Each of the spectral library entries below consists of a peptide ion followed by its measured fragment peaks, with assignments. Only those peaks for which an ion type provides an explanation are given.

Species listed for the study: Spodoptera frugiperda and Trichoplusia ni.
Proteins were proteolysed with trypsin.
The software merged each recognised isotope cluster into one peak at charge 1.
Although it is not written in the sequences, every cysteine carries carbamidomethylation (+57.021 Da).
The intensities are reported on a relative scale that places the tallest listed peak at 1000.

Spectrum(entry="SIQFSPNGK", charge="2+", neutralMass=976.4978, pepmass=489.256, peak_mz=[173.129, 415.230, 129.102, 147.113, 502.262, 759.380, 120.081, 201.123, 760.363, 130.086, 398.204, 649.330, 204.134], h=[1000, 385, 372, 252, 239, 228, 175, 168, 146, 140, 116, 112, 106], ion=["a2", "y4", "y1-H2O", "y1", "y5", "y7-H2O", "immonium F", "b2", "y7-NH3", "y1-NH3", "y4-NH3", "y6", "y2"])
Estimated confidence: very high